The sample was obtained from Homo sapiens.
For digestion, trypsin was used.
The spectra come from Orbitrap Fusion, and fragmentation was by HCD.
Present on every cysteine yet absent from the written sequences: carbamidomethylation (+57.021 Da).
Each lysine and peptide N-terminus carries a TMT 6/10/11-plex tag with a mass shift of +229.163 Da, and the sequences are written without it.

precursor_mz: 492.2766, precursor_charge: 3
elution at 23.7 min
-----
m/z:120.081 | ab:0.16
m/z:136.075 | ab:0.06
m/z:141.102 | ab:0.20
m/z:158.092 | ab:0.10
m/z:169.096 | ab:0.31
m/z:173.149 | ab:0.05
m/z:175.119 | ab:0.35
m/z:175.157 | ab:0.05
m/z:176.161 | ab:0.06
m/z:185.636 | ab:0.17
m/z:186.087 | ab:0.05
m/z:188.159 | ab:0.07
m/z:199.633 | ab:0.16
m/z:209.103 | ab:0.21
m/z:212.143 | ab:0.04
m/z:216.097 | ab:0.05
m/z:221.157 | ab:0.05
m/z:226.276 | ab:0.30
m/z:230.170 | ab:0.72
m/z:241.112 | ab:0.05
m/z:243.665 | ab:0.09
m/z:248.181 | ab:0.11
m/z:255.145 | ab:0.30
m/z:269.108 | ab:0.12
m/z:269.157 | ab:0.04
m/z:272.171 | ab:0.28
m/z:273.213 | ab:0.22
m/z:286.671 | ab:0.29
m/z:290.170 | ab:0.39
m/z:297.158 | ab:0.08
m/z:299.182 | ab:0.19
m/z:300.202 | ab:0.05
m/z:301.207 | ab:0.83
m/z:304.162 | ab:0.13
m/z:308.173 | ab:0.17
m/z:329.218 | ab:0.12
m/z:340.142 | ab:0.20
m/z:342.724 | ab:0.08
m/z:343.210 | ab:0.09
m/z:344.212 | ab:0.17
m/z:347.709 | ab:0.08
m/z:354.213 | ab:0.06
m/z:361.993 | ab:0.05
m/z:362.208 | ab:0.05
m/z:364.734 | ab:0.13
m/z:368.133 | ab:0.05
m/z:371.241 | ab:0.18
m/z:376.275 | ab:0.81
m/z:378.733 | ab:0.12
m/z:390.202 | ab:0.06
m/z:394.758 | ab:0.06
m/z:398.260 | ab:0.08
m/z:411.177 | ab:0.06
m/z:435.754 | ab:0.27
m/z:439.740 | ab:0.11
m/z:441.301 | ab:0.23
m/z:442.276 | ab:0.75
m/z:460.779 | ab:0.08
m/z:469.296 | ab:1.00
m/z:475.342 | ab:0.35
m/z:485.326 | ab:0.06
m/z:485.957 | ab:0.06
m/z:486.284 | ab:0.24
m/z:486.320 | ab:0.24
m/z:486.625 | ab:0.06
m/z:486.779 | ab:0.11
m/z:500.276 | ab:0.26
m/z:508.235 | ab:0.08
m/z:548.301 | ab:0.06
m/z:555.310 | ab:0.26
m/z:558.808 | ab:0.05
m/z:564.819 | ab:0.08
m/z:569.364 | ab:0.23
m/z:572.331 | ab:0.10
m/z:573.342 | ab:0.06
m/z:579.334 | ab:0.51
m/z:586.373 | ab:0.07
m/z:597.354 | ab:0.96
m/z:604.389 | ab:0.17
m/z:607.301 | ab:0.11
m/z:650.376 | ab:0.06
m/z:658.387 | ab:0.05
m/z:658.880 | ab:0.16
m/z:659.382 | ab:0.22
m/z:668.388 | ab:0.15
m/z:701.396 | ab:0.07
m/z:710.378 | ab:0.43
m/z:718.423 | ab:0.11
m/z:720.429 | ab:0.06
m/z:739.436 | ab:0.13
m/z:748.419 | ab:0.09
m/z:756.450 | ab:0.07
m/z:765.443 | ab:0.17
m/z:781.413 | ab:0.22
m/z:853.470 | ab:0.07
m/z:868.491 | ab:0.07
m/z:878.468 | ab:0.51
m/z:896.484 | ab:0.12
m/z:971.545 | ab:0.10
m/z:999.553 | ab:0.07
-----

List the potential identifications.
APAQPAMHAVPR (99%)

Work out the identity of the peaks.
PA-CO internal (141.10) | y1-NH3 (158.09) | PA internal (169.10) | y1 (175.12) | HA internal (209.10) | intact tag (230.17) | MH-CO internal (241.11) | y2-NH3 (255.15) | MH internal (269.11) | y2 (272.17) | a1 (273.21) | y5 2+ (290.17) | PAQ internal (297.16) | b1 (301.21) | HAV internal (308.17) | AMH internal (340.14) | y3-NH3 (354.21) | y3 (371.24) | b2 (398.26) | AMHA internal (411.18) | y8 2+ (439.74) | a3 (441.30) | y4 (442.28) | b3 (469.30) | PAMHA internal (508.24) | a4 (569.36) | y5 (579.33) | b4 (597.35) | PAMHAV internal (607.30) | y6 (710.38) | b6-NH3 (748.42) | b6 (765.44) | y7 (781.41) | a7 (868.49) | y8 (878.47) | b7 (896.48)